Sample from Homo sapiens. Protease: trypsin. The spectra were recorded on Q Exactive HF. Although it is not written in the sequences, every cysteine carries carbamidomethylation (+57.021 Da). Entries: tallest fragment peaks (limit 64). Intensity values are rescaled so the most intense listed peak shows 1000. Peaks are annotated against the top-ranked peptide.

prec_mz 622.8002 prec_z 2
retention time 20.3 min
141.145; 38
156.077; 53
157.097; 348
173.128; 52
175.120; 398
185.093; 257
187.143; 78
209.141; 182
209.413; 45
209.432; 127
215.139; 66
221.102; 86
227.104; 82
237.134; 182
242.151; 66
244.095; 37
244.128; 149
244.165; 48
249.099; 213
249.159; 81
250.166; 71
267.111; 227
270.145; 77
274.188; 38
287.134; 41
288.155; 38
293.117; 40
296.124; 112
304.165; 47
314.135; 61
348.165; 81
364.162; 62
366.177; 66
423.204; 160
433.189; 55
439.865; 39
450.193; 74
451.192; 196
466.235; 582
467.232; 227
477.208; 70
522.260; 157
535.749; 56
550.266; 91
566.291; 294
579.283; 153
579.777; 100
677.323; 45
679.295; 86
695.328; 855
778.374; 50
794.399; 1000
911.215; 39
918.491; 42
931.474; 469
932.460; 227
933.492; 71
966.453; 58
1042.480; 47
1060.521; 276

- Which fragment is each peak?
  y(1) at 175.120, y(2) at 304.165, y(3) at 467.232, y(4) at 566.291, y(5) at 695.328, y(5)^2+ at 348.165, y(6) at 794.399, y(7) at 931.474, y(7)^2+ at 466.235, y(8) at 1060.521, y(9)^2+ at 579.283, b(2) at 185.093, b(3) at 314.135, b(4) at 451.192, b(5) at 550.266, b(6) at 679.295, b(7) at 778.374, b(9)^2+ at 535.749, y(2)-NH3 at 287.134, y(3)-NH3 at 450.193, y(5)-H2O at 677.323, y(8)-H2O at 1042.480, b(3)-H2O at 296.124, b(4)-H2O at 433.189, a(2) at 157.097, internal HV-CO at 209.141, internal PE at 227.104, internal HV at 237.134, internal EH-H2O at 249.099, internal EH at 267.111, internal PEH at 364.162, internal EHV at 366.177

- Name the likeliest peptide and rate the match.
  SPEHVEVYER (confidence 0.99)

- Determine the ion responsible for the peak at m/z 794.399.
  The peak at m/z 794.399 is assigned to y(6), which represents the last 6 residues (VEVYER), charge 1+.